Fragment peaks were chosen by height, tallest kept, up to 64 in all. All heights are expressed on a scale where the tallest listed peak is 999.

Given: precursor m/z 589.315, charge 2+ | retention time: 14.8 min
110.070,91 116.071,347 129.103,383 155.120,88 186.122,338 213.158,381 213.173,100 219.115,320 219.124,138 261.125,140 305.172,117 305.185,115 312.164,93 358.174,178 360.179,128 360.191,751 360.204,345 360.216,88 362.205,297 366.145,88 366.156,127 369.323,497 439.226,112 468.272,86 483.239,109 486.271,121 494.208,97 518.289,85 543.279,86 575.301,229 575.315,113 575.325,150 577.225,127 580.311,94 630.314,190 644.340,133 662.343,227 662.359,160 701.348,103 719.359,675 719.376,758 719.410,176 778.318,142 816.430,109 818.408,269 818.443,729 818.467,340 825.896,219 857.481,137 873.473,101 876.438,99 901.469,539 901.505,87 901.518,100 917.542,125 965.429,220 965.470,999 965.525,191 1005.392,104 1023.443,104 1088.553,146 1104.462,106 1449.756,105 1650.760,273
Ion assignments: 305.185 is y3 +KSA, 362.205 is y4 +G, 518.289 is y6 +GV, 575.315 is y7 +G, 662.343 is y8 +S, 719.376 is y9 +G, 818.443 is y10 +V, 965.470 is y11 +M(+15.99), 483.239 is y11++, 213.158 is b2 +VI, 360.191 is b3 +M(+15.99), 816.430 is b9, 644.340 is y8-H2O, 701.348 is y9-H2O, 901.469 is y11-CH4SO, 580.311 is parent-H2O++
Best hit: VIM(+15.99)VGSGGVGKSA - 0.99
Modified residues: oxidation on M3
Backbone bonds with an ion: 8 of 12
Neutral mass: 1176.615 Da
Order not shown by the fragments: V1-I2, G8-V9, K11-A13

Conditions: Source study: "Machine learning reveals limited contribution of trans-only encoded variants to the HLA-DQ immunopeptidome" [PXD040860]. Species of origin: Homo sapiens. HLA-DQ affinity purification with SPVL3 antibody from cell pellets, acid elution, offline C18 RP-HPLC fractionation at pH 2 (2-min fractions), with iRT peptides added; nanoLC C18 gradient, TripleTOF 5600, positive mode IDA with CID. Sample details: run type: fraction series; strain: IHW09043; material: HLA-homozygous B lymphoblastoid cells; medium: RPMI with 15% fetal bovine serum and sodium pyruvate; extract: HLA-DQ-bound peptides (SPVL3 antibody affinity eluate); fraction: RP-HPLC fraction 18. Protease: none. Instrument for these spectra: TripleTOF 5600.